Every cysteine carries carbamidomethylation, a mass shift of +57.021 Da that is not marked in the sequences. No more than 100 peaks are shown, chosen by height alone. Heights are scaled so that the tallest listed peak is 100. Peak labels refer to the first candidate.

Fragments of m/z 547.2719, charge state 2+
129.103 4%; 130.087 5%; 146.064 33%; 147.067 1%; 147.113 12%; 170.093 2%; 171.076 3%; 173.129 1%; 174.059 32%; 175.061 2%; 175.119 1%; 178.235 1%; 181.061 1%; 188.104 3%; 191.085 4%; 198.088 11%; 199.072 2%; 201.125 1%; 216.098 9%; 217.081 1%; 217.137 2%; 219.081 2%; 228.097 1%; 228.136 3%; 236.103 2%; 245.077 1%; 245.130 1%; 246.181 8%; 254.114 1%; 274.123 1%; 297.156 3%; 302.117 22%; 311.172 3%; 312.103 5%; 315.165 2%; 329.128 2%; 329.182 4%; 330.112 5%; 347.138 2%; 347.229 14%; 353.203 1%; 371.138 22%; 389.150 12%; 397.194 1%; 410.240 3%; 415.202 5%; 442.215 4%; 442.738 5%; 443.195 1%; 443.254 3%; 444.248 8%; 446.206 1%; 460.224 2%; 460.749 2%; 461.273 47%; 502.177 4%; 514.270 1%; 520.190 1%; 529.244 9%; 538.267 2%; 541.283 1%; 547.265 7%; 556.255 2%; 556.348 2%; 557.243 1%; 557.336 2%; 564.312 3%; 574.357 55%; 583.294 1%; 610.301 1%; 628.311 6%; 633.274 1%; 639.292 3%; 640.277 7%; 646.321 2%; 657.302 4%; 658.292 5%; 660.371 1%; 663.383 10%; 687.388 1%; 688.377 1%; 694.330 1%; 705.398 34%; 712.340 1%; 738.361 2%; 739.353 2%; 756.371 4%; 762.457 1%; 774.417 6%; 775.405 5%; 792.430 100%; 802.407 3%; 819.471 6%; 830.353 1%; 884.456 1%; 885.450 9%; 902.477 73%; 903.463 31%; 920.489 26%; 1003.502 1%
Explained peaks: 147.113 -> y1; 246.181 -> y2; 347.229 -> y3; 461.273 -> y4; 574.357 -> y5; 705.398 -> y6; 353.203 -> y6²⁺; 792.430 -> y7; 920.489 -> y8; 460.749 -> y8²⁺; 174.059 -> b1; 302.117 -> b2; 389.150 -> b3; 520.190 -> b4; 633.274 -> b5; 129.103 -> y1-H2O; 130.087 -> y1-NH3; 444.248 -> y4-NH3; 556.348 -> y5-H2O; 687.388 -> y6-H2O; 688.377 -> y6-NH3; 774.417 -> y7-H2O; 775.405 -> y7-NH3; 902.477 -> y8-H2O; 903.463 -> y8-NH3; 371.138 -> b3-H2O; 502.177 -> b4-H2O; 830.353 -> b7-H2O; 146.064 -> a1; 274.123 -> a2; 538.267 -> prec-H2O²⁺; 173.129 -> int. TV-CO; 188.104 -> int. QS-CO; 191.085 -> int. SM-CO; 198.088 -> int. QS-H2O; 201.125 -> int. TV; 216.098 -> int. QS; 217.137 -> int. MI-CO; 219.081 -> int. SM; 228.136 -> int. IN; 245.130 -> int. MI; 297.156 -> int. NTV-H2O; 311.172 -> int. INT-H2O; 315.165 -> int. NTV; 329.128 -> int. QSM-H2O; 329.182 -> int. INT; 347.138 -> int. QSM; 446.206 -> int. SMIN; 460.224 -> int. QSMI; 147.067 -> a1 13C; 175.061 -> b1 13C
Best hit: [Acetyl]-MQSMINTVK - firm, 99%
Modified residues: acetylation on the N-terminus
Mass error: -1.4 ppm
Matched intensity: 82%
Protein match: Ubiquitin-like-conjugating enzyme ATG3 (LOC113493077, A0A7E5VEJ6)
Position in protein: 1-9
Protein's organism: Trichoplusia ni
Observed mass: 1092.529 Da

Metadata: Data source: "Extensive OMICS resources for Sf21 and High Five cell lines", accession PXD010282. Organisms in this study: Spodoptera frugiperda and Trichoplusia ni. Sample conditions: strain: High Five; material: cells; extract: tryptic peptides, high pH reversed-phase prefractionated; method: MaxQuant Andromeda peak list, HCD FTMS. Peptides were generated by digestion with trypsin. The software merged each recognised isotope cluster into one peak at charge 1.